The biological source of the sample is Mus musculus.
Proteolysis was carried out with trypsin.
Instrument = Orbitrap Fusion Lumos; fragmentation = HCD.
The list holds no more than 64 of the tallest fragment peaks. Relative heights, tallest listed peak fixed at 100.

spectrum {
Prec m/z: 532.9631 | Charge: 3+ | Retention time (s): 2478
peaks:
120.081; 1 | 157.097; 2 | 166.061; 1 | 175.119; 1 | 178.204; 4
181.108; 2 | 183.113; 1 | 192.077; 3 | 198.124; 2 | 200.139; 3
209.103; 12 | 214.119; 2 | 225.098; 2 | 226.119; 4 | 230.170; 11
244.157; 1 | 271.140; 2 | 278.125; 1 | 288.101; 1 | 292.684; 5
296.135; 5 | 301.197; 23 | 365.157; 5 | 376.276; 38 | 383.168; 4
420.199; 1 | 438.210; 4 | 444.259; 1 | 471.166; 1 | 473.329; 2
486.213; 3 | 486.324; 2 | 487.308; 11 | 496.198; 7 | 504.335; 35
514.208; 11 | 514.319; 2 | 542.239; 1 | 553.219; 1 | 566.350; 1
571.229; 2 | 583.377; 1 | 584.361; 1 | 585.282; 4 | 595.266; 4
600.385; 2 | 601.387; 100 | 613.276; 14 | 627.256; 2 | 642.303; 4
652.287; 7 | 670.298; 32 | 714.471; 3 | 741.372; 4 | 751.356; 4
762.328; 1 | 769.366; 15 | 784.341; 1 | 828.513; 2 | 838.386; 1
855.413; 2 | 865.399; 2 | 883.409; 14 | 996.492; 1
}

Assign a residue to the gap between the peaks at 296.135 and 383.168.
The distance between the peaks is 87.033, which fits the residue mass of serine (S), 87.032.

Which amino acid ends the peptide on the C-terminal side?
Lysine (K)

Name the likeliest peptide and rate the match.
1. AHSSMVGVNLPQK[TMT6plex] (prob. 0.99)

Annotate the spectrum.
y1 +K[TMT6plex] = 376.276, y2 +Q = 504.335, y3 +P = 601.387, y3^2 = 301.197, y4 +L = 714.471, y5 +N = 828.513, b2 +AH = 209.103, b3 +S = 296.135, b4 +S = 383.168, b5 +M = 514.208, b6 +V = 613.276, b7 +G = 670.298, b8 +V = 769.366, b9 +N = 883.409, b10 +L = 996.492, y2-18 = 486.324, y2-17 = 487.308, y2-17^2 = 244.157, y3-18 = 583.377, y3-17 = 584.361, y3-17^2 = 292.684, b3-18 = 278.125, b4-18 = 365.157, b5-18 = 496.198, b6-18 = 595.266, b7-18 = 652.287, b8-18 = 751.356, b9-18 = 865.399, a2 = 181.108, a5 = 486.213, a6 = 585.282, a7 = 642.303, a8 = 741.372, a9 = 855.413, internal VG = 157.097, internal PQ-28 = 198.124, internal VN = 214.119, internal HS = 225.098, internal PQ = 226.119, internal GVN = 271.140, cleaved tag = 230.170

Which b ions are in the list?
b2, b3, b4, b5, b6, b7, b8, b9 and b10.

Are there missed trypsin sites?
Missed cleavages: none.

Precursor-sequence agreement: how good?
The expected m/z is 532.9625, making the error +1.1 ppm.

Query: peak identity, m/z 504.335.
The ion observed at m/z 504.335 is y2. It represents the last 2 residues (QK), charge 1+.